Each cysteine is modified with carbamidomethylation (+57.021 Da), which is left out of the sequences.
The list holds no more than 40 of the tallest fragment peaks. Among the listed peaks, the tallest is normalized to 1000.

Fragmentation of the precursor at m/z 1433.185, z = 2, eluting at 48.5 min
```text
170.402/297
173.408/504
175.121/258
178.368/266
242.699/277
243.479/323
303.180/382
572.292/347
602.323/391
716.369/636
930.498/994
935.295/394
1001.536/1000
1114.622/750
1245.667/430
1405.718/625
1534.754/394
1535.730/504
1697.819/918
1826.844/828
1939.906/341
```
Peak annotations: 1001.536: y10; 930.498: y9; 1697.819: y15; 1826.844: y16; 1114.622: y11; 716.369: y7; 1405.718: y13; 1245.667: y12; 1534.754: y14; 602.323: y6; 303.180: y3; 572.292: b5; 1939.906: y17; 175.121: y1
Candidates, best first: {"ITEIDPADALEYECMLATINAEVGAR": "very strong, 99%"}
Mods: only the fixed ones | Molecular formula: C122H197N31O44S2 | Intensity explained: 76% | Bond coverage: 14 of 25 | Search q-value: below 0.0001 | Species: Ferrimicrobium acidiphilum | Observed mass: 2864.355 Da | Order not shown by the fragments: I1-D5, P6-A9, T18-I19, A21-V23, G24-A25

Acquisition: Taxonomy: Ferrimicrobium acidiphilum DSM 19497. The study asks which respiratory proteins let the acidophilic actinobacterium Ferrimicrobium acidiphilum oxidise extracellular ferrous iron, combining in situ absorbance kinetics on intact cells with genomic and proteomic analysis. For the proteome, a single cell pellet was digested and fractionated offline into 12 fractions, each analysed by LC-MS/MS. The sample: strain: DSM 19497; material: cells. The protease used was trypsin. The spectra come from Orbitrap Fusion, and fragmentation was by HCD.